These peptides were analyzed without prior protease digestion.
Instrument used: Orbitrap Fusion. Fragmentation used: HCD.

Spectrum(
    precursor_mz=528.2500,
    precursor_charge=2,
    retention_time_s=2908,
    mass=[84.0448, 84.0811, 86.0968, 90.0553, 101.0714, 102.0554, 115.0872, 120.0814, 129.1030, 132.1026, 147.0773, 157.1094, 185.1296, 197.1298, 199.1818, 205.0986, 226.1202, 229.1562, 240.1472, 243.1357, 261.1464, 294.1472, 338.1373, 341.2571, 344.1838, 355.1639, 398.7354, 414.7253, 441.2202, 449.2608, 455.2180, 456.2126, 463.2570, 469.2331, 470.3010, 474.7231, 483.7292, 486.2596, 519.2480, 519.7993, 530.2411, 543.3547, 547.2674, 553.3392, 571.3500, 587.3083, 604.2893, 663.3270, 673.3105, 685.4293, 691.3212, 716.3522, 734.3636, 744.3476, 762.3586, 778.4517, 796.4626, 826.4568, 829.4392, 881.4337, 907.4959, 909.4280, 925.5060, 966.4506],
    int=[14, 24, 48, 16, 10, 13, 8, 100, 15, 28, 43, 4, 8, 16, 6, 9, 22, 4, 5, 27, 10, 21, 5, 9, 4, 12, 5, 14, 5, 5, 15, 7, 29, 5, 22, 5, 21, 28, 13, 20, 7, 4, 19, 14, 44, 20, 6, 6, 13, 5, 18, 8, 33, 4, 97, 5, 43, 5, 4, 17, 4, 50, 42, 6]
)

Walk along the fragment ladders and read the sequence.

Given a precursor m/z of 528.2500 and a charge of 2+, the neutral mass equals 1054.485 Da.

In the y series, reading runs from the C-terminus and begins at water plus a proton (19.018):
y1 90.0553: +71.0375 = A
y2 147.0773: +57.0220 = G
y3 294.1472: +147.0699 = F
Last y ion to whole peptide (MH+): 761.35 = residues left unassigned

The b series is read from the N-terminus and starts from a proton (1.007):
b 547.2674: +546.2601 = residues left unassigned
b 604.2893: +57.0219 = G
b 691.3212: +87.0319 = S
b 762.3586: +71.0374 = A
b 909.4280: +147.0694 = F
b 966.4506: +57.0226 = G
Final b -> MH+ less water: 71.03 = A

That gives [gap 546.2601]GSAFGA; these steps do not settle the rest.

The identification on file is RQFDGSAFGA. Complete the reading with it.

RQFD weighs 546.255, for the gap of 546.2601.
Total: 1054.483 Da calculated, 1054.485 Da from the precursor.

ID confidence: almost certain
What each peak is: 84.0448 [Q-NH3 immonium]; 90.0553 [y1]; 101.0714 [Q immonium]; 120.0814 [F immonium]; 147.0773 [y2]; 294.1472 [y3]; 455.2180 [b8^2+]; 474.7231 [b9-H2O^2+]; 483.7292 [b9^2+]; 519.2480 [precursor-H2O^2+]; 530.2411 [b4-NH3]; 547.2674 [b4]; 604.2893 [b5]; 663.3270 [a6]; 673.3105 [b6-H2O]; 691.3212 [b6]; 734.3636 [a7]; 744.3476 [b7-H2O]; 762.3586 [b7]; 881.4337 [a8]; 909.4280 [b8]; 966.4506 [b9]
Further peaks fit a co-eluting peptide: KVLETPQEI, charge 2, m/z 528.80; its peaks: 132.1026 [y1]; 261.1464 [y2]; 341.2571 [b3]; 470.3010 [b4]; 486.2596 [y4]; 571.3500 [b5]; 587.3083 [y5]; 716.3522 [y6]; 796.4626 [b7]; 829.4392 [y7]; 925.5060 [b8]